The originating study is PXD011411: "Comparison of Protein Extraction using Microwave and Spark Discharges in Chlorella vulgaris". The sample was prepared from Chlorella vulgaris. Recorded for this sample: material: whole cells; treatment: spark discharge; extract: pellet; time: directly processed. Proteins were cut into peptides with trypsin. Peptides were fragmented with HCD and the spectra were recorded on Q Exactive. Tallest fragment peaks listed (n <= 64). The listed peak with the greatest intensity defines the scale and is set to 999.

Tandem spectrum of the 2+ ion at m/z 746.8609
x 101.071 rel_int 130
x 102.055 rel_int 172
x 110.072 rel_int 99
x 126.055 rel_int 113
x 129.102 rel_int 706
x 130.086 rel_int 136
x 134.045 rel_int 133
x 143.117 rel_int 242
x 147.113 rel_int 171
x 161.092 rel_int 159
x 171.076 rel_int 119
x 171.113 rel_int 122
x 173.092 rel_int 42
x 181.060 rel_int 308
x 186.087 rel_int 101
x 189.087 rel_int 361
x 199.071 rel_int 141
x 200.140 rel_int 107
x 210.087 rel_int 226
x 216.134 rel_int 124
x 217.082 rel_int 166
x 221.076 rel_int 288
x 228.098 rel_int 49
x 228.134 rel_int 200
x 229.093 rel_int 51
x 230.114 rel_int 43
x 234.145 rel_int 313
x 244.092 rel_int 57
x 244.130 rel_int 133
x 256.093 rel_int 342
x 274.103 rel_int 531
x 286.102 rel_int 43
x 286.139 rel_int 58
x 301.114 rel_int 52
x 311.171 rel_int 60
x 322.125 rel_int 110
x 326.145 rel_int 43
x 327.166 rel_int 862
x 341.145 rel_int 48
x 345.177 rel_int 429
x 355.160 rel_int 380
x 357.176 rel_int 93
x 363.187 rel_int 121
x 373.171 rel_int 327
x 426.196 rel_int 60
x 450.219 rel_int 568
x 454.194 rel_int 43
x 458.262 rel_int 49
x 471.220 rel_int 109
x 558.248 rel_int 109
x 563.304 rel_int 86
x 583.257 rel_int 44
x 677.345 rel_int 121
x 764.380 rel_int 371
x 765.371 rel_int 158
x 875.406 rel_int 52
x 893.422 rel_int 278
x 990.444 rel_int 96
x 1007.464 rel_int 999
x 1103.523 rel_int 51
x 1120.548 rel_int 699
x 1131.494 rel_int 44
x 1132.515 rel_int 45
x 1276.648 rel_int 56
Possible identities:
1. ESGVINESNISESK	99%
Modified residues: none | Formula: C60H101N17O27 | Calculated monoisotopic mass: 1491.7053 Da | Mass error: +1.3 ppm | Explained intensity: 67% | Cleavages seen: 12 of 13 | Protein match: ATP synthase subunit beta, chloroplastic (atpB, P32978) | Taxon: Chlorella vulgaris | Neutral mass: 1491.707 Da
Marked peaks:
147.11 y1
234.15 y2
363.19 y3
450.22 y4
563.30 y5
677.35 y6
764.38 y7
893.42 y8
1007.46 y9
1120.55 y10
1276.65 y12
217.08 b2
274.10 b3
373.17 b4
129.10 y1-H2O
130.09 y1-NH3
216.13 y2-H2O
345.18 y3-H2O
875.41 y8-H2O
990.44 y9-NH3
1103.52 y10-NH3
199.07 b2-H2O
256.09 b3-H2O
355.16 b4-H2O
102.06 a1
189.09 a2
200.14 int IN-CO
228.13 int IN
244.09 int NE
244.13 int SGV
357.18 int INE